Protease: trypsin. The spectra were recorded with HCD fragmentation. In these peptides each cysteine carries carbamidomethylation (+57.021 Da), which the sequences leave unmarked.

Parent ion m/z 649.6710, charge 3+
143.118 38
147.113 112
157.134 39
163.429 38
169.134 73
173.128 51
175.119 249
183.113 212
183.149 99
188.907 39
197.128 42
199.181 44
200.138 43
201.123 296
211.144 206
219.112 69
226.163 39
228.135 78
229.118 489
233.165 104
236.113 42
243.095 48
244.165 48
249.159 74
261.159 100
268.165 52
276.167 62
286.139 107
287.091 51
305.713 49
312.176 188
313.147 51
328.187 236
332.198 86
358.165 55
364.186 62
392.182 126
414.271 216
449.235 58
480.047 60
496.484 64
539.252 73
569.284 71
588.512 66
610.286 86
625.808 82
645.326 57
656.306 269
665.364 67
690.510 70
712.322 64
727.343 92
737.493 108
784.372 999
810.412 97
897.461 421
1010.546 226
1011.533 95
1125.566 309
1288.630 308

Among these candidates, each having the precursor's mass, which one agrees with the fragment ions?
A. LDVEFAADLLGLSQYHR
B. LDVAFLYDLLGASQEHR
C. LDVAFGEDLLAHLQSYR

Choose B, LDVAFLYDLLGASQEHR. b and y ions matched in the spectrum: 5 for A, 14 for B and 4 for C.

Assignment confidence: 99%
Ions assigned:
- 784.37: y7
- 229.12: b2
- 897.46: y8
- 1125.57: y10
- 1288.63: y11
- 201.12: a2
- 656.31: y5
- 175.12: y1
- 328.19: b3
- 1010.55: y9
- 312.18: y2
- 392.18: LYD internal
- 286.14: DVA internal
- 233.17: FL-CO internal
- 261.16: FL internal
- 810.41: y14²⁺
- 727.34: y6
- 332.20: AFL internal
- 539.25: FLYD internal
- 569.28: y4
- 219.11: AF internal
- 449.24: y8²⁺